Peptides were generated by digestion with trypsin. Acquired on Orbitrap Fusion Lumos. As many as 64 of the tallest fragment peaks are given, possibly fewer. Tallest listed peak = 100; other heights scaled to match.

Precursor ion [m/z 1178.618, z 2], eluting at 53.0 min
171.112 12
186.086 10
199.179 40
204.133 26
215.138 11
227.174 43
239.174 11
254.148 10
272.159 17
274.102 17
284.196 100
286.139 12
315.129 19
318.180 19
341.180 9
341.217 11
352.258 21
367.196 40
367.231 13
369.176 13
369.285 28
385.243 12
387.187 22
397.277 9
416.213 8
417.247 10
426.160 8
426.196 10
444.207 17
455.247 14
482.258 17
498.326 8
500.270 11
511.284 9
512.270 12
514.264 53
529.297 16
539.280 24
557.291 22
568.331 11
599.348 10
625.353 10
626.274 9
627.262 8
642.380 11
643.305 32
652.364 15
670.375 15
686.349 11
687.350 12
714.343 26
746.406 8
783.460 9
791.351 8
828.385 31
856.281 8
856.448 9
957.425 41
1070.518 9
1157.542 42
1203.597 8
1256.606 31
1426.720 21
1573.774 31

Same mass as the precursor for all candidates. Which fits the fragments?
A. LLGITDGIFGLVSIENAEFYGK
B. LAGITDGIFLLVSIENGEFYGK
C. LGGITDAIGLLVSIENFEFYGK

(A)

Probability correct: 99%
Ion assignments:
| m/z | ion |
|---|---|
| 171.112 | LG internal |
| 186.086 | NA internal |
| 199.179 | a2 |
| 204.133 | y2 |
| 215.138 | IT internal |
| 227.174 | b2 |
| 254.148 | GIT-H2O internal |
| 272.159 | GIT internal |
| 274.102 | TDG internal |
| 284.196 | b3 |
| 286.139 | DGI internal |
| 315.129 | ENA internal |
| 318.180 | GIF internal |
| 367.196 | y3 |
| 369.285 | a4 |
| 385.243 | LGIT internal |
| 387.187 | GITD internal |
| 397.277 | b4 |
| 417.247 | FGLV internal |
| 444.207 | SIEN internal |
| 498.326 | b5 |
| 514.264 | y4 |
| 626.274 | y5-NH3 |
| 642.380 | a7 |
| 643.305 | y5 |
| 652.364 | b7-H2O |
| 670.375 | b7 |
| 714.343 | y6 |
| 783.460 | b8 |
| 828.385 | y7 |
| 957.425 | y8 |
| 1070.518 | y9 |
| 1157.542 | y10 |
| 1256.606 | y11 |
| 1426.720 | y13 |
| 1573.774 | y14 |